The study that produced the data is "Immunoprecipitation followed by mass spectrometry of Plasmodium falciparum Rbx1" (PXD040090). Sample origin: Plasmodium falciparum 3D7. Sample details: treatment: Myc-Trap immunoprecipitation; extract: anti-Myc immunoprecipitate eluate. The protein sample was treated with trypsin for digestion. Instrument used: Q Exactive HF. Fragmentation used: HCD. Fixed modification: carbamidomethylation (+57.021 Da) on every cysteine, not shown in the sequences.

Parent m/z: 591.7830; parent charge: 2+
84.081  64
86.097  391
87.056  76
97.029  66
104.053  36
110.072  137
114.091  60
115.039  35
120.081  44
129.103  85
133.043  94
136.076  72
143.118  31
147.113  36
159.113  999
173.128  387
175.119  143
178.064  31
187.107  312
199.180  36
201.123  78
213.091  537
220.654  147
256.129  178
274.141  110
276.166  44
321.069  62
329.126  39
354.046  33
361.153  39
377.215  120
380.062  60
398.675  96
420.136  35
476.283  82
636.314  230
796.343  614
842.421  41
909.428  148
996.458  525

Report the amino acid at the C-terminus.
Arginine (R).

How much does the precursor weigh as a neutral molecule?
M = (m/z − 1.00728) × 2 = 1181.551 Da.

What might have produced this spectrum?
  SVSICCVTTR (prob. 99%)

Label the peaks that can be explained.
m/z 175.119: y1
m/z 276.166: y2
m/z 377.215: y3
m/z 476.283: y4
m/z 636.314: y5
m/z 796.343: y6
m/z 398.675: y6²⁺
m/z 909.428: y7
m/z 996.458: y8
m/z 187.107: b2
m/z 274.141: b3
m/z 256.129: b3-H2O
m/z 159.113: a2
m/z 173.128: int SI-CO
m/z 201.123: int SI
m/z 321.069: int CC
m/z 361.153: int SIC
m/z 420.136: int CCV
m/z 86.097: Imm-L/I
m/z 133.043: Imm-C(cam)